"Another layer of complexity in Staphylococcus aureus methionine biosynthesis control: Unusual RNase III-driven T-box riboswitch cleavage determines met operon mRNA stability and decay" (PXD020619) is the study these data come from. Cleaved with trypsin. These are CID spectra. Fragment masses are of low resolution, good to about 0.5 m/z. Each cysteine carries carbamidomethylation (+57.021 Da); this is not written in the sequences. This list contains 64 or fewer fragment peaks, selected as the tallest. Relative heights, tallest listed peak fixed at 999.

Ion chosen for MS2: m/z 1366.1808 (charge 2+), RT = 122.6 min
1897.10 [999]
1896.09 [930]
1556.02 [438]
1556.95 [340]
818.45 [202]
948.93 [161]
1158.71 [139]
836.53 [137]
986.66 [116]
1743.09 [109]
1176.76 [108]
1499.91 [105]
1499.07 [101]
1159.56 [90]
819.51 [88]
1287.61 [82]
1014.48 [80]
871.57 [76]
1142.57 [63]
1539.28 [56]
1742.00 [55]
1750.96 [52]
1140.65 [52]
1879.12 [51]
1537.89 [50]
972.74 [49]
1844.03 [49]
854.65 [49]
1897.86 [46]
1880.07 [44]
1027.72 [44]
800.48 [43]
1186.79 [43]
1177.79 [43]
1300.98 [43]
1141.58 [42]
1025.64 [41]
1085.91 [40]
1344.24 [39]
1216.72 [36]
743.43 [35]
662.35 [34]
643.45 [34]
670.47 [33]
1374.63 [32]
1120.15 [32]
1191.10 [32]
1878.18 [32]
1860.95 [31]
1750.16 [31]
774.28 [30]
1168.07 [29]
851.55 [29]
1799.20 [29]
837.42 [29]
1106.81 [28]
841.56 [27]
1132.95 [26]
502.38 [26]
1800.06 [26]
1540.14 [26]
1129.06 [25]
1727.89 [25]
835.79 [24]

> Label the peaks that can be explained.
y(5) (502.38), y(7) +QI (743.43), y(9) +DQ (986.66), y(11) +TV (1186.79), y(14) +PTN (1499.07), y(15) +G (1556.02), y(16) +W (1742.00), y(18) +PG (1896.09), y(18)^2 (948.93), y(19)^2 +M (1014.48), y(24)^2 (1287.61), b(8) (836.53), b(11) +PGW (1176.76), b(18) (1860.95), y(8)-NH3 (854.65), y(15)-H2O (1537.89), y(18)-H2O (1878.18), y(18)-NH3 (1879.12), b(8)-H2O (818.45), b(11)-H2O (1158.71), b(12)-NH3 (1216.72), b(17)-H2O (1727.89), b(18)-NH3 (1844.03), b(8) iso1 (837.42), b(11) iso1 (1177.79), y(14) iso1 (1499.91), y(15) iso1 (1556.95), y(18)-NH3 iso1 (1880.07), y(18) iso1 (1897.10)

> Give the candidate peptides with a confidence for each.
1. ASGLFQTMPGWGPTNTVDQQINAAVK - very strong